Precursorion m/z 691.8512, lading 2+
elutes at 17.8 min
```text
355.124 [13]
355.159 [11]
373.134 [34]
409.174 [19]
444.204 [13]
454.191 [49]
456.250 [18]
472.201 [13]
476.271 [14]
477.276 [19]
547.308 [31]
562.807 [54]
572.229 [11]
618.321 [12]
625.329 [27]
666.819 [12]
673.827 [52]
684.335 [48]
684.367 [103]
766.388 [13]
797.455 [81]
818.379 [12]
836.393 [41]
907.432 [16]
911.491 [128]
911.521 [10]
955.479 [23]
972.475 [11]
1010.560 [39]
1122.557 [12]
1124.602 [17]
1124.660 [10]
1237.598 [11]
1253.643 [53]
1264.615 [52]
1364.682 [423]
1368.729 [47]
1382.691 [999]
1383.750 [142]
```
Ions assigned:
* 1382.691 = p
* 911.491 = y8
* 684.367 = y6
* 797.455 = y7
* 562.807 = y10++
* 1253.643 = y11
* 454.191 = b4-H2O
* 836.393 = b7
* 1010.560 = y9
* 373.134 = b3
* 547.308 = y5
* 456.250 = y8++
* 1124.602 = y10
* 907.432 = b8
* 476.271 = y4
* 472.201 = b4
* 355.124 = b3-H2O
* 818.379 = b7-H2O
* 618.321 = y11-H2O++
Best match: EENVNIHATLDK
Estimated probability: 99%
Elemental formula: C58H95N17O22
Calculated mass: 1381.6838 Da
Share of listed intensity explained: 64%
Bond coverage: 8 of 11
Observed mass: 1381.688 Da
Order not fixed by the main ion series: T9-K12

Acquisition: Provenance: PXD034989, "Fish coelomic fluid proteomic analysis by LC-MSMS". Conditions of this sample: organism: Oncorhynchus mykiss. The protease here was trypsin. Measurements were performed with timsTOF Pro as the instrument.